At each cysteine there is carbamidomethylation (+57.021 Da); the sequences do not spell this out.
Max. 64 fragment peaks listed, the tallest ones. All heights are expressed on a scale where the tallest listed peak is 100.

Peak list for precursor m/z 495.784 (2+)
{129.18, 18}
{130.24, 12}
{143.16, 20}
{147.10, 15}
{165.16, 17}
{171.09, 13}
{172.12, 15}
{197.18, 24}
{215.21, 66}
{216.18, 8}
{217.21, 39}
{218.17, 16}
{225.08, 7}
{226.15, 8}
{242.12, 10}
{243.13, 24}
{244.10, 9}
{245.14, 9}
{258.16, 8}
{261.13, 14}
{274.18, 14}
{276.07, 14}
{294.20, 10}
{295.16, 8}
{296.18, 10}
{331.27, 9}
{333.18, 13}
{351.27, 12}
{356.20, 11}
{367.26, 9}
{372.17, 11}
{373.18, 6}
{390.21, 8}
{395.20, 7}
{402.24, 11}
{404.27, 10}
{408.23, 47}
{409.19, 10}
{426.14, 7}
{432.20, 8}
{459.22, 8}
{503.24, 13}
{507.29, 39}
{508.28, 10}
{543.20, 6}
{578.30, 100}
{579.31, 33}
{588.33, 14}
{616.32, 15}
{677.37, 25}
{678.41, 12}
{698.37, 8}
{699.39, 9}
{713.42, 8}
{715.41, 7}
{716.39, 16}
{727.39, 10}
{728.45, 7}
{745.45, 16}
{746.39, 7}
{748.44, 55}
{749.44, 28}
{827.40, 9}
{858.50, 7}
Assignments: {"y1-H2O": 129.18, "y1": 147.10, "a2": 215.21, "b2-H2O": 225.08, "b2": 243.13, "y2": 294.20, "b3-H2O": 296.18, "y3-H2O": 333.18, "y3": 351.27, "y4-H2O": 390.21, "b4-H2O": 395.20, "y4": 408.23, "y4 iso1": 409.19, "y5": 507.29, "y5 iso1": 508.28, "y6": 578.30, "y6 iso1": 579.31, "y7": 677.37, "y7 iso1": 678.41, "y8": 748.44, "y8 iso1": 749.44}
Top hit: EIAVAVGGFK - 0.99
Modified residues: none | Calculated mass: 989.5546 Da | Share of listed intensity explained: 52% | Backbone bonds with an ion: 8 of 9 | Protein: Methyltransferase type 11 (Tery_1479, Q115Q6) | Protein's organism: Trichodesmium erythraeum | Order taken from the database: E1-I2

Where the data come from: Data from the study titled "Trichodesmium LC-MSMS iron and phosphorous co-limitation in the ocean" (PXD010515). Sample from Trichodesmium erythraeum IMS101. Conditions of this sample: strain: IMS101. enzyme=trypsin. The instrument was Orbitrap Fusion. Fragments were measured at unit resolution, so match them within 0.5 m/z.